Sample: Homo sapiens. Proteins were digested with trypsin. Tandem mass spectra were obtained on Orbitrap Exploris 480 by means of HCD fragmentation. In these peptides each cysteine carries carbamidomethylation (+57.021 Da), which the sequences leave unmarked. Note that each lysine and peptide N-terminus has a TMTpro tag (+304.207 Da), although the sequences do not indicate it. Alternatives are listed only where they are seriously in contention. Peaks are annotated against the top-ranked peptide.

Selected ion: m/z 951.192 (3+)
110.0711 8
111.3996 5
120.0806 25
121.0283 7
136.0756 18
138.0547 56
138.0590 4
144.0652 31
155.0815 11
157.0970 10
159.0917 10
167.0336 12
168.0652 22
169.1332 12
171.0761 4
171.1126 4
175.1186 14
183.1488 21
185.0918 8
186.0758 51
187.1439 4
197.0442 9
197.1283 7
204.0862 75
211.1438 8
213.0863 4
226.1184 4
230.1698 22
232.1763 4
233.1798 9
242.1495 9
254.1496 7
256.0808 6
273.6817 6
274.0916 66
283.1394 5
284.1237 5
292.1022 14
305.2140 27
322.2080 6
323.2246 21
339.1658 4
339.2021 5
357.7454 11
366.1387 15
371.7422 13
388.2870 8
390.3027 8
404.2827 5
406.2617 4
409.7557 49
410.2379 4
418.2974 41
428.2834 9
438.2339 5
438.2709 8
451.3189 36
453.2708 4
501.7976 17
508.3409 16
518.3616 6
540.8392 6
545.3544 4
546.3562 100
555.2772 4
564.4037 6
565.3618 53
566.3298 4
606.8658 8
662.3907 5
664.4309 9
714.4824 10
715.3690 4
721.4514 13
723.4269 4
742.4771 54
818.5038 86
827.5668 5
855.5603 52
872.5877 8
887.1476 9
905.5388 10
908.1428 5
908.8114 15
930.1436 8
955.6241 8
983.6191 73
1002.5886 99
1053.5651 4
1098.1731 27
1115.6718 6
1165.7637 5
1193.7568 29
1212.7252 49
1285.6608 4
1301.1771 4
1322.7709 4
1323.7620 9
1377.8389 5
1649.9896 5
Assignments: 138.0547: ox HexNAc fragment | 144.0652: ox HexNAc fragment | 155.0815: PG internal | 157.0970: GV internal | 168.0652: ox HexNAc-2H2O | 169.1332: PV-28 internal | 183.1488: PL-28 internal | 185.0918: PS internal | 186.0758: ox HexNAc-H2O | 197.1283: PV internal | 204.0862: ox HexNAc | 211.1438: PL internal | 226.1184: QP internal | 242.1495: LQ internal | 254.1496: PGV internal | 274.0916: ox NeuAc-H2O | 292.1022: ox NeuAc | 305.2140: tag ion | 339.1658: PSPG internal | 339.2021: LQP internal | 366.1387: ox HexHexNAc | 390.3027: a1 | 409.7557: y6(2+) | 418.2974: b1 | 438.2339: PSPGV internal | 438.2709: QPVL internal | 451.3189: y1 | 453.2708: y7(2+) | 501.7976: y8(2+) | 508.3409: y2 | 518.3616: a2 | 546.3562: b2 | 565.3618: y3 | 606.8658: y10(2+) | 664.4309: y4 | 714.4824: a4 | 721.4514: y5 | 742.4771: b4 | 818.5038: y6 | 827.5668: a5 | 855.5603: b5 | 905.5388: y7 | 955.6241: a6 | 983.6191: b6 | 1002.5886: y8 | 1098.1731: Y0(2+) | 1115.6718: y9 | 1165.7637: a8 | 1193.7568: b8 | 1212.7252: y10 | 1322.7709: y11-18 | 1323.7620: y11-17 | 1377.8389: b10 | 1649.9896: y14
Possible peptides:
* LQPVLQPLPS[Glycan:O-HexNAc1Hex1NeuAc1]PGVGGK (0.90)
Monoisotopic mass: 2850.5611 Da; Bond coverage: 14 of 15